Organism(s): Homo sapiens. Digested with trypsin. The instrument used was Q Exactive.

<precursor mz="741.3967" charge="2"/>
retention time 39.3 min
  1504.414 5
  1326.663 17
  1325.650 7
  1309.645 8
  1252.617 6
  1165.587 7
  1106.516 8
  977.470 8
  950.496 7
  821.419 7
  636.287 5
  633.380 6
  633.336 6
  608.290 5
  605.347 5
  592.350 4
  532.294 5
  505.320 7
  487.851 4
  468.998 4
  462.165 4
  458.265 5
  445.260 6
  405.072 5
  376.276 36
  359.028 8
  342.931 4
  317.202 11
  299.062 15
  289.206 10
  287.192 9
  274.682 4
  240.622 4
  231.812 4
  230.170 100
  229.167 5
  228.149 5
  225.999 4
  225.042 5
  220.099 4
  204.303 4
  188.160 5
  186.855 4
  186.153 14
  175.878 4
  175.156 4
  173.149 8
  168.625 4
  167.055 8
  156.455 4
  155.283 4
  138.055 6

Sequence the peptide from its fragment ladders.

The neutral mass of the precursor (m/z 741.3967, 2+) is 1480.779 Da.

For the y series, read from the C-terminus and start from water plus a proton (19.018):
y1 376.276: +357.258 = K(+229.16)
y2 505.320: +129.044 = E
y3 633.380: +128.060 = Q
y(n) 950.496: +317.116 = a gap consistent with M + W
y(n) 1165.587: +215.091 = a gap consistent with N + T, or Q + S
The whole peptide (MH+) lies 316.20 above the last y ion, matching S with the terminal +229.16

From the N-terminus, the b series, with one proton (1.007) as its origin:
b1 317.202: +316.195 = S with the terminal +229.16
b2 445.260: +128.058 = Q
b3 532.294: +87.034 = S
b4 633.336: +101.042 = T
b(n) 977.470: +344.134 = a gap (residues unknown)
b(n) 1106.516: +129.046 = E
From the last b ion to the whole peptide (MH+ - H2O): 357.26 = K(+229.16)

The complement of y 633.380 lies 216.08 from b 633.336: a gap consistent with D + T, or E + S

What the steps support is [TMT6plex]-SQST<gap 216.08>QEK[TMT6plex]; they leave the rest open.

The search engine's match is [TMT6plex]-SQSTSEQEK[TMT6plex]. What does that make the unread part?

Gap 216.08 -> SE (216.075)
Calculated mass 1480.777 Da; observed 1480.779 Da.

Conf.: almost certain, 99%
Explained peaks: 230.170 = cleaved tag; 376.276 = y1; 317.202 = b1; 289.206 = a1; 977.470 = b7; 1106.516 = b8; 1165.587 = y8; 505.320 = y2; 950.496 = y6; 445.260 = b2; 633.336 = b4; 633.380 = y3; 532.294 = b3; 605.347 = a4